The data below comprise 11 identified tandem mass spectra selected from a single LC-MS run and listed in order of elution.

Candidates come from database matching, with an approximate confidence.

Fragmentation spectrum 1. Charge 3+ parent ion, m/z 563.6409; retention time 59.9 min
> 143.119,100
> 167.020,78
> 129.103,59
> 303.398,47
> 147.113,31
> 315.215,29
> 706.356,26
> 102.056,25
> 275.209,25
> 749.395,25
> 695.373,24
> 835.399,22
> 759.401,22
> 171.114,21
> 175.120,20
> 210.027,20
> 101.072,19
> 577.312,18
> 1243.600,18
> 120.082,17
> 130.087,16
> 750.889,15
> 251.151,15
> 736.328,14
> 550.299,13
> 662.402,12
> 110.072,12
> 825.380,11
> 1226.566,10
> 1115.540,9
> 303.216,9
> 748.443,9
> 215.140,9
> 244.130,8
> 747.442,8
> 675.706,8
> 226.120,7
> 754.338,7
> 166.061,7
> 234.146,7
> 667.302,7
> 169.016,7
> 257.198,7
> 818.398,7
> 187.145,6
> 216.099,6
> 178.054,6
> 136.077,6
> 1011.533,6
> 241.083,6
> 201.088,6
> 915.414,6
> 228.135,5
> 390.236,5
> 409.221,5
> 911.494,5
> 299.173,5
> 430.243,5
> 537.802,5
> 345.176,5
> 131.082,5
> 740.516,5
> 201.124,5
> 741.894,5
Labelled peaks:
147.113 → y1
275.209 → y2
390.236 → y3
537.802 → y9^2
695.373 → y12^2
759.401 → y13^2
171.114 → b2
299.173 → b3
129.103 → y1-H2O
130.087 → y1-NH3
257.198 → y2-H2O
750.889 → y13-NH3^2
143.119 → a2
101.072 → immonium Q
102.056 → immonium E
Candidate: AVQSIDREATNIDKK at M+1 (0.90)
Calculated mass: 1686.8901 Da | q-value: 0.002

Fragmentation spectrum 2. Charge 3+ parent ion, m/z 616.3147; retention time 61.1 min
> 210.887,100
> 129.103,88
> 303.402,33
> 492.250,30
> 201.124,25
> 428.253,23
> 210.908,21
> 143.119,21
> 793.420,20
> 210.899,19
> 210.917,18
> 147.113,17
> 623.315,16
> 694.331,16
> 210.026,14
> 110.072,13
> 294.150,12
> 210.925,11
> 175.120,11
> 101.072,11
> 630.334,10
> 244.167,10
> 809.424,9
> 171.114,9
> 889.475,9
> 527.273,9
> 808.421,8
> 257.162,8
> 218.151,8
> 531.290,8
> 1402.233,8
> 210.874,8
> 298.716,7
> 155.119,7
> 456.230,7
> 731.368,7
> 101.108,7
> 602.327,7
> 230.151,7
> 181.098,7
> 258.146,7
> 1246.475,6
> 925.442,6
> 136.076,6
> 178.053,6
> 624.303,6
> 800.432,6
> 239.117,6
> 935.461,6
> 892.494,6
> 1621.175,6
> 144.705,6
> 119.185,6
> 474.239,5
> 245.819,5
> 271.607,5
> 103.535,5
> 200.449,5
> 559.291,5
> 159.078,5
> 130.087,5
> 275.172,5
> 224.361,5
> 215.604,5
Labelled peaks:
147.113 → y1
294.150 → y2
492.250 → y4
694.331 → y6
230.151 → b2
456.230 → b8^2
527.273 → b10^2
129.103 → y1-H2O
130.087 → y1-NH3
428.253 → y4-CH4SO
474.239 → y4-H2O
559.291 → y5-CH4SO
630.334 → y6-CH4SO
800.432 → y8-CH4SO
101.108 → a1
101.072 → immonium Q
110.072 → immonium H
Candidate: KTDVTHTQAAVAMPTM[+15.9949]K at M+1 (0.90)
Calculated mass: 1844.9125 Da | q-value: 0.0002

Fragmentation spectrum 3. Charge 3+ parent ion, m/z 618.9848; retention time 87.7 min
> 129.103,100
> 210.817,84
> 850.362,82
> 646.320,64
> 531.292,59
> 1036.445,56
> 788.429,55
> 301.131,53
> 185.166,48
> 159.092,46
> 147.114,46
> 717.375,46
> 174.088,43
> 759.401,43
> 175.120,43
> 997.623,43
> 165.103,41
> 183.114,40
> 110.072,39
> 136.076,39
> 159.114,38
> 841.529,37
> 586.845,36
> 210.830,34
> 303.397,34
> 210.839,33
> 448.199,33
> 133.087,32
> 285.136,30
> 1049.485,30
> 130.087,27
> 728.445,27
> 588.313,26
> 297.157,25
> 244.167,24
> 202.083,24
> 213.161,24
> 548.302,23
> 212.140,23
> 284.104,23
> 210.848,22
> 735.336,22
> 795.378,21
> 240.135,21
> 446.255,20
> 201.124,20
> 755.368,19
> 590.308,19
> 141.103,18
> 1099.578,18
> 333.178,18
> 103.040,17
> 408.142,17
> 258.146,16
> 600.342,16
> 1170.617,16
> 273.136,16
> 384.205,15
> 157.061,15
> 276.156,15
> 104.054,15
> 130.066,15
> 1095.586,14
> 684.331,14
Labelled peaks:
175.120 → y1
531.292 → y5
646.320 → y6
759.401 → y7
1099.578 → y10
1170.617 → y11
301.131 → b2
448.199 → b3
684.331 → b5
755.368 → b6
273.136 → a2
384.205 → internal FHV
110.072 → immonium H
136.076 → immonium Y
Candidate: YHFHVAPDKLDGALDR at M+1 (0.99)
Calculated mass: 1852.9220 Da | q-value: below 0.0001

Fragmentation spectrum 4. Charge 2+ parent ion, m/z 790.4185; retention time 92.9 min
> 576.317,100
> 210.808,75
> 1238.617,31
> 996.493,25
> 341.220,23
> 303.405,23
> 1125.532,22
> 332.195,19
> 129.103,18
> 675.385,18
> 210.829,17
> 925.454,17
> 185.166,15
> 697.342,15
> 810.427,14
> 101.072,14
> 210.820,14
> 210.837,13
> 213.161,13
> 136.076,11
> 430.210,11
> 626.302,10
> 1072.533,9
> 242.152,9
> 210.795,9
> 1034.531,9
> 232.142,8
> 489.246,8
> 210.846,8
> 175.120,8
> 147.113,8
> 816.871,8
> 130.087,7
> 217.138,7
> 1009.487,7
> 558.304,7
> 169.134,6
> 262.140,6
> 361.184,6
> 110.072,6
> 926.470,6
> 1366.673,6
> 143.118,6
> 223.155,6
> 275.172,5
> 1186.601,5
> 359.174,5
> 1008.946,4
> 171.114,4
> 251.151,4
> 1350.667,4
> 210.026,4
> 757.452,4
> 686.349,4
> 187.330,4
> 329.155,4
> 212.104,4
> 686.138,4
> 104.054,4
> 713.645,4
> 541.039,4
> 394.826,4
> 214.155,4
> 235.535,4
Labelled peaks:
175.120 → y1
232.142 → y2
361.184 → y3
489.246 → y4
626.302 → y5
697.342 → y6
810.427 → y7
925.454 → y8
996.493 → y9
1125.532 → y10
1238.617 → y11
1366.673 → y12
213.161 → b2
341.220 → b3
185.166 → a2
101.072 → immonium Q
110.072 → immonium H
Candidate: VLQLEADIAHQEGR at M+1 (0.99)
Calculated mass: 1577.8162 Da | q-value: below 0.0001

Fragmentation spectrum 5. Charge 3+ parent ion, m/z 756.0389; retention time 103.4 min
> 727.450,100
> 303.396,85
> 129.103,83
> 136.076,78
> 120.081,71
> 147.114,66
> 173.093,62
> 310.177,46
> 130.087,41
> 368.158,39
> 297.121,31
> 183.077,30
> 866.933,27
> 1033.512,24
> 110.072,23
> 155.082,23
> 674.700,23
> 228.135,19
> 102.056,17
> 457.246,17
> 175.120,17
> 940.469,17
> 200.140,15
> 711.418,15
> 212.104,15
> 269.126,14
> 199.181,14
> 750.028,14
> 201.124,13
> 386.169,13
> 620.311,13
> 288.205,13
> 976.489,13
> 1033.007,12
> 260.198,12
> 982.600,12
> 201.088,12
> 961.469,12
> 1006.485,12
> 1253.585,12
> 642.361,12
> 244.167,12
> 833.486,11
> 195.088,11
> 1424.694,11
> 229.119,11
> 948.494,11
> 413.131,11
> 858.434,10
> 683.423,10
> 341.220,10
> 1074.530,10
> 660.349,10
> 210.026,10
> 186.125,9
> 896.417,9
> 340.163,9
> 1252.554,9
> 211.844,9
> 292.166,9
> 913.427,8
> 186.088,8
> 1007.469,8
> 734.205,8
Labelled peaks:
147.114 → y1
310.177 → y2
457.246 → y3
620.311 → y4
866.933 → y14^2
940.469 → y15^2
1033.007 → y18^2
201.088 → b2
386.169 → b5
129.103 → y1-H2O
130.087 → y1-NH3
292.166 → y2-H2O
183.077 → b2-H2O
297.121 → b4-H2O
368.158 → b5-H2O
896.417 → b17-NH3^2
102.056 → a1
173.093 → a2
750.028 → parent-NH3^3
186.088 → internal AGG
186.125 → internal GK
120.081 → immonium F
136.076 → immonium Y
1033.512 → y18^2 iso1
Candidate: EAGGAFGKLEAAREEEYFYK at M+1 (0.90)
Calculated mass: 2264.0750 Da | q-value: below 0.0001

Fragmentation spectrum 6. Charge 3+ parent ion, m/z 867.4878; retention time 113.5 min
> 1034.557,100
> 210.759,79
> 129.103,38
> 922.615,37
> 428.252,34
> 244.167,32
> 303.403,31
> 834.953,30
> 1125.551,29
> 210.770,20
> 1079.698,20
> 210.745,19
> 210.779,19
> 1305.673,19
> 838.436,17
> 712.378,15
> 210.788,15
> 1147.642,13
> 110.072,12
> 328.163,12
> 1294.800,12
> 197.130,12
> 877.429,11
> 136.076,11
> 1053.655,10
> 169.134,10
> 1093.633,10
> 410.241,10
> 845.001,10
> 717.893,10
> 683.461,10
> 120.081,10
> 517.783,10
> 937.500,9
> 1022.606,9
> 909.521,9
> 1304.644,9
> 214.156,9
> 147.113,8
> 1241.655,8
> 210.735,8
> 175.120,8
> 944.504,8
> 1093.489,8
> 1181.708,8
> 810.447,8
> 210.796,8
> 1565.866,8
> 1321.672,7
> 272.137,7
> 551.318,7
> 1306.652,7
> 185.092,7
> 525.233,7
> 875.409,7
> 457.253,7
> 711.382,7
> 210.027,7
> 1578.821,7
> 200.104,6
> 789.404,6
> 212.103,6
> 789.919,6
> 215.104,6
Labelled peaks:
147.113 → y1
551.318 → y5
838.436 → y8
937.500 → y9
1034.557 → y10
517.783 → y10^2
1147.642 → y11
272.137 → b2
711.382 → b6
810.447 → b7
909.521 → b8
1022.606 → b9
1093.633 → b10
1565.866 → b15
129.103 → y1-H2O
717.893 → b14-H2O^2
120.081 → immonium F
Candidate: DRPVKDVVIANSGTLPVSEAFSVAK at M+1 (0.90)
Calculated mass: 2598.4017 Da | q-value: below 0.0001

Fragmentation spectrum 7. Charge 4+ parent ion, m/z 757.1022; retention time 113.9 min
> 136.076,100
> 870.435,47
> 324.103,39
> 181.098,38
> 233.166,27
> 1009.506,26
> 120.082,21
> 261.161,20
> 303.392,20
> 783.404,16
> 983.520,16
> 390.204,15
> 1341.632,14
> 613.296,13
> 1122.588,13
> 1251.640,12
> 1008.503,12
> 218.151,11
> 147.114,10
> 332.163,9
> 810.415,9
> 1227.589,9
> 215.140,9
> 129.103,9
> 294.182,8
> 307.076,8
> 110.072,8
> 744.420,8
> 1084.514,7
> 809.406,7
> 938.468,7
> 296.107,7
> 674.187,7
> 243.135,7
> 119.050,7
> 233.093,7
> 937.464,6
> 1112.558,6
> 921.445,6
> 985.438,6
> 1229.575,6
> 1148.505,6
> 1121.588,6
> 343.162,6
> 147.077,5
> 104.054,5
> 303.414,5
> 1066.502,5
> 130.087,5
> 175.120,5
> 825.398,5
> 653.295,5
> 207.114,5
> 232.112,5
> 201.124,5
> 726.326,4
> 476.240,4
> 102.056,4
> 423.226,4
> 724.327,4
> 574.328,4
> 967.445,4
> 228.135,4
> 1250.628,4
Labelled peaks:
147.114 → y1
218.151 → y2
476.240 → y4
613.296 → y5
783.404 → y7
870.435 → y8
983.520 → y9
1112.558 → y10
1227.589 → y11
1341.632 → y12
324.103 → b2
129.103 → y1-H2O
130.087 → y1-NH3
201.124 → y2-NH3
296.107 → a2
215.140 → internal EI-CO
228.135 → internal LN
243.135 → internal EI
332.163 → internal MVT
343.162 → internal LND
102.056 → immonium E
104.054 → immonium M
110.072 → immonium H
136.076 → immonium Y
Candidate: YC[+57.0215]VAEGTHMVTASYLNDEISGLHEEAK at M+1 (0.99)
Calculated mass: 3023.3641 Da | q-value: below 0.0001

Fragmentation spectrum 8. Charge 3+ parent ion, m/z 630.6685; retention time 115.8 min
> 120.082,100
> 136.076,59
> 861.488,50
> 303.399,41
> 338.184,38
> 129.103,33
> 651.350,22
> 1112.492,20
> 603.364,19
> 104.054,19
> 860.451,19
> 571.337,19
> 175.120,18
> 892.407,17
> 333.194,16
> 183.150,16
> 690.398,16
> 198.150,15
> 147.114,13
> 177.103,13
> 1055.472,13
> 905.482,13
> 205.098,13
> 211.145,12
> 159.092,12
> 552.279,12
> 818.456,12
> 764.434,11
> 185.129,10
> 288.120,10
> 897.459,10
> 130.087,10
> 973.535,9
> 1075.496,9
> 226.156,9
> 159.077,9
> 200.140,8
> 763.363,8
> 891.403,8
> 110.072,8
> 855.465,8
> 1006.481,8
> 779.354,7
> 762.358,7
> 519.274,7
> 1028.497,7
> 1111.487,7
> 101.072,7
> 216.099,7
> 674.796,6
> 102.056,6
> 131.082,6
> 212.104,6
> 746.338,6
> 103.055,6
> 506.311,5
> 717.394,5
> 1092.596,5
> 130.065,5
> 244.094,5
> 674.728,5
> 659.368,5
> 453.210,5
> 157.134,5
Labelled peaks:
175.120 → y1
338.184 → y2
453.210 → y3
552.279 → y4
651.350 → y5
764.434 → y6
861.488 → y7
200.140 → b2
897.459 → b9
1028.497 → b10
101.072 → immonium Q
104.054 → immonium M
120.082 → immonium F
136.076 → immonium Y
Candidate: AKPNPGQGFMPLVVDYR at M+1 (0.99)
Calculated mass: 1887.9665 Da | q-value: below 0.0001

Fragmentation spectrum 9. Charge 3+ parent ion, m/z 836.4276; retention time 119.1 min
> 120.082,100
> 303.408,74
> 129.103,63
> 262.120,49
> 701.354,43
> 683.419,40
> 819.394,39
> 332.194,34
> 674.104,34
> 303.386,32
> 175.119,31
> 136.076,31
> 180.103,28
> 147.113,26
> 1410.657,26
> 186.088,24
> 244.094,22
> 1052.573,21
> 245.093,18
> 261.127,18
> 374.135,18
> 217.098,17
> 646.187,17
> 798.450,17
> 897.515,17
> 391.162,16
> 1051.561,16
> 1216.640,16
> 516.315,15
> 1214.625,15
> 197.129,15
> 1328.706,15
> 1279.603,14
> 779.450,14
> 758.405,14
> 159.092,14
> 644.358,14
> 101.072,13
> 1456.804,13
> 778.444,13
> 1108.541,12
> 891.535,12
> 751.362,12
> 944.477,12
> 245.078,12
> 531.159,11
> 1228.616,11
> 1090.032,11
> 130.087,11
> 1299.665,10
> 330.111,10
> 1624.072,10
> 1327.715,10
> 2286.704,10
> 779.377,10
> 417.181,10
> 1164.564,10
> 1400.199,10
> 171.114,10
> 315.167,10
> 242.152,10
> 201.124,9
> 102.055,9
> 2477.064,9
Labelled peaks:
147.113 → y1
332.194 → y3
516.315 → y5
778.444 → y7
891.535 → y8
1051.561 → y9
1214.625 → y10
1327.715 → y11
262.120 → b2
391.162 → b3
129.103 → y1-H2O
130.087 → y1-NH3
315.167 → y3-NH3
245.093 → b2-NH3
374.135 → b3-NH3
242.152 → internal AIG
101.072 → immonium Q
102.055 → immonium E
120.082 → immonium F
136.076 → immonium Y
779.450 → y7 iso1
1052.573 → y9 iso1
Candidate: FNEAQDESKKLYC[+57.0215]IYVAIGQK at M+3 (0.98)
Calculated mass: 2503.2417 Da | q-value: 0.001

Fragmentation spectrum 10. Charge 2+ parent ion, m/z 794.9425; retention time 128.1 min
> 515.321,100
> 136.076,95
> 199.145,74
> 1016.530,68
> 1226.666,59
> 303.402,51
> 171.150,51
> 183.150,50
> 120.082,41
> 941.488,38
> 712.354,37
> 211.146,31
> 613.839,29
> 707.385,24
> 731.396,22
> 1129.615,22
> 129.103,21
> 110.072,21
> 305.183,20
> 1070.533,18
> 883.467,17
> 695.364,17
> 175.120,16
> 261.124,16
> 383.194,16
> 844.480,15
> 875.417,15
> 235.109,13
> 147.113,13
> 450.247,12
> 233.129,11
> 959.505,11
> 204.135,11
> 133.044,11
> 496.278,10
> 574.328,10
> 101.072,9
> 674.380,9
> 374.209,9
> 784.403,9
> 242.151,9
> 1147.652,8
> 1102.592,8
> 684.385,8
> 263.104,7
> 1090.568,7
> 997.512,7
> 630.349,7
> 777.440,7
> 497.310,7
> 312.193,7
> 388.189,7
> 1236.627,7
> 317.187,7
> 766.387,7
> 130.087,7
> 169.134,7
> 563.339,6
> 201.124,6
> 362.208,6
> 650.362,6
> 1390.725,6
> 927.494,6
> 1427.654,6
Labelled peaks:
147.113 → y1
204.135 → y2
305.183 → y3
515.321 → y5
630.349 → y6
731.396 → y7
844.480 → y8
959.505 → y9
1016.530 → y10
1129.615 → y11
1226.666 → y12
613.839 → y12^2
695.364 → y13^2
199.145 → b2
362.208 → b3
129.103 → y1-H2O
130.087 → y1-NH3
497.310 → y5-H2O
171.150 → a2
183.150 → internal PL-CO
211.146 → internal PL
233.129 → internal YP-CO
261.124 → internal YP
312.193 → internal PLT
374.209 → internal YPL
383.194 → internal PLGD
496.278 → internal PLGDI
136.076 → immonium Y
Candidate: VVYPLGDITDPLTGK at M+1 (0.99)
Calculated mass: 1586.8556 Da | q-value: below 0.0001

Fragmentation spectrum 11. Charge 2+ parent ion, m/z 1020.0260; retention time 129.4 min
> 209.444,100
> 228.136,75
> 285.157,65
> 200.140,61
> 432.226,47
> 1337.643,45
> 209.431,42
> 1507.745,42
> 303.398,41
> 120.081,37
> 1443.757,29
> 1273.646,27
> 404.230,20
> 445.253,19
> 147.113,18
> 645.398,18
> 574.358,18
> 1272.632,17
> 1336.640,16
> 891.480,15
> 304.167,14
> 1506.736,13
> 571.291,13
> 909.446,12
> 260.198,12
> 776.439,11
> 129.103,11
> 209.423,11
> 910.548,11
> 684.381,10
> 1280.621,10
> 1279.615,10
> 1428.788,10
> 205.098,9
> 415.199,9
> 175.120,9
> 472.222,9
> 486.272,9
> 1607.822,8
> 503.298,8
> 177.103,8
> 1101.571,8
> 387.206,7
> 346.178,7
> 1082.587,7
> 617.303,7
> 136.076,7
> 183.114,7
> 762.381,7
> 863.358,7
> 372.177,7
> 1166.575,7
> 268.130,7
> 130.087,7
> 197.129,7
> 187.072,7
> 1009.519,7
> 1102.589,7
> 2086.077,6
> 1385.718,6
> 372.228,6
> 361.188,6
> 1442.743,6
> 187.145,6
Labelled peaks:
147.113 → y1
260.198 → y2
574.358 → y5
645.398 → y6
776.439 → y7
1279.615 → y12
1336.640 → y13
1506.736 → y15
228.136 → b2
285.157 → b3
432.226 → b4
129.103 → y1-H2O
130.087 → y1-NH3
1101.571 → y11-CH4SO
1385.718 → y14-CH4SO
1442.743 → y15-CH4SO
268.130 → b3-NH3
415.199 → b4-NH3
571.291 → b6-NH3
684.381 → b7-NH3
200.140 → a2
404.230 → a4
304.167 → internal GFV
361.188 → internal GFVG
120.081 → immonium F
1280.621 → y12 iso1
1337.643 → y13 iso1
1443.757 → y15-CH4SO iso1
1507.745 → y15 iso1
Candidate: NIGFVGLGNM[+15.9949]GANMASNLIK at M+2 (0.90); else NIGFVGLGNM[+15.9949]GAN[+0.9840]MASNLIK at M+1 (0.05)
Either deamidation, or the instrument picked a heavier isotope.
Calculated mass: 2036.0183 Da | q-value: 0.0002

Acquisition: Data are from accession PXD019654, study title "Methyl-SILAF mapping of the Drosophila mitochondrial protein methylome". The specimen is from Drosophila melanogaster. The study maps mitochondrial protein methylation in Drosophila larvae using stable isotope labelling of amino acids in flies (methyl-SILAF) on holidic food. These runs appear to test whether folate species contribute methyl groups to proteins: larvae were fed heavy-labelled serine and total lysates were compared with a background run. The digestion used trypsin. The peptide ions were fragmented by HCD.